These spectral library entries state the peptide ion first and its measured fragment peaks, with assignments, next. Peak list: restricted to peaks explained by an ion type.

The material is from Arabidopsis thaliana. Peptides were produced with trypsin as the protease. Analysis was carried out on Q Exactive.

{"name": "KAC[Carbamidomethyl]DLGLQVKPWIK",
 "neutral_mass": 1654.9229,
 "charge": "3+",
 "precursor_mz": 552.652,
 "data": [[129.103, 100, "y1-H2O"], [130.087, 32, "y1-NH3"], [147.114, 37, "y1"], [226.156, 6, "int. KP"], [256.146, 15, "int. PW-CO"], [260.199, 14, "y2"], [276.067, 6, "int. C[Carbamidomethyl]D"], [284.141, 41, "int. PW"], [347.104, 6, "int. AC[Carbamidomethyl]D"], [397.225, 18, "int. PWI"], [446.281, 5, "y3"], [475.200, 15, "b4"], [525.321, 11, "y4-H2O"], [543.332, 72, "y4"], [588.282, 10, "b5"], [645.307, 46, "b6"], [671.428, 24, "y5"], [758.389, 32, "b7"], [770.497, 23, "y6"], [881.531, 10, "y7-NH3"], [886.446, 13, "b8"], [898.557, 6, "y7"], [985.510, 17, "b9"], [1068.674, 9, "y9"], [1113.607, 6, "b10"]]}
Probability correct: 0.99

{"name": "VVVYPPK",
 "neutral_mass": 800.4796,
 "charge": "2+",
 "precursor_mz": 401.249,
 "data": [[129.103, 25, "y1-H2O"], [130.087, 12, "y1-NH3"], [136.076, 8, "imm. Y"], [147.113, 19, "y1"], [171.150, 57, "a2"], [195.112, 2, "int. PP"], [199.145, 19, "b2"], [226.155, 5, "y2-H2O"], [233.129, 4, "int. YP-CO"], [235.146, 5, "int. VY-CO"], [244.167, 29, "y2"], [261.124, 2, "int. YP"], [263.140, 8, "int. VY"], [323.208, 7, "y3-H2O"], [341.220, 100, "y3"], [504.284, 14, "y4"], [603.353, 12, "y5"], [702.417, 6, "y6"]]}
Probability correct: 0.99

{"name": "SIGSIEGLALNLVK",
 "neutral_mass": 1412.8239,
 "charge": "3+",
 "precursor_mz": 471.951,
 "data": [[129.103, 7, "y1-H2O"], [130.087, 8, "y1-NH3"], [143.119, 13, "int. IG-CO"], [147.114, 15, "y1"], [157.135, 11, "int. LA-CO"], [171.114, 7, "int. IG"], [173.130, 100, "a2"], [185.130, 7, "int. LA"], [200.141, 7, "int. LN-CO"], [201.125, 22, "b2"], [228.136, 22, "int. LN"], [240.136, 17, "b3-H2O"], [243.135, 7, "int. IE"], [246.183, 16, "y2"], [258.146, 10, "b3"], [299.173, 26, "int. ALN"], [300.159, 6, "int. IEG"], [327.168, 13, "b4-H2O"], [327.206, 7, "int. NLV"], [341.222, 13, "int. LNL"], [345.179, 7, "b4"], [359.268, 10, "y3"], [412.256, 19, "int. LALN"], [456.285, 5, "y4-NH3"], [586.396, 35, "y5"], [626.314, 7, "b7-H2O"], [657.434, 62, "y6"], [770.517, 6, "y7"], [827.539, 25, "y8"], [938.566, 5, "y9-H2O"], [956.584, 10, "y9"]]}
Probability correct: 0.99

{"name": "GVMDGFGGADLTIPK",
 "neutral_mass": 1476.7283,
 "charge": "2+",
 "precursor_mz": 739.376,
 "data": [[120.082, 79, "imm. F"], [129.103, 100, "a2"], [130.088, 18, "y1-NH3"], [147.114, 31, "y1"], [157.098, 23, "b2"], [183.150, 15, "int. IP-CO"], [211.145, 11, "int. IP"], [215.141, 13, "int. LT"], [226.156, 14, "y2-H2O"], [244.167, 84, "y2"], [247.076, 15, "int. MD"], [304.099, 11, "int. MDG"], [814.457, 20, "y8"], [871.493, 48, "y9"], [1075.587, 18, "y11"], [1190.607, 17, "y12"]]}
Probability correct: 0.99

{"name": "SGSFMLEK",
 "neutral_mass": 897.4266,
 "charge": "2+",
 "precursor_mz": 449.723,
 "data": [[120.082, 58, "imm. F"], [129.103, 81, "y1-H2O"], [130.087, 74, "y1-NH3"], [145.062, 55, "b2"], [147.114, 100, "y1"], [207.114, 34, "int. SF-CO"], [232.094, 14, "b3"], [235.109, 19, "int. SF"], [258.146, 35, "y2-H2O"], [276.157, 34, "y2"], [279.118, 13, "int. FM"], [366.151, 19, "int. SFM"], [389.242, 44, "y3"], [397.202, 13, "y7-H2O(2+)"], [520.285, 53, "y4"], [667.353, 26, "y5"], [754.385, 28, "y6"], [811.406, 19, "y7"]]}
Probability correct: 0.99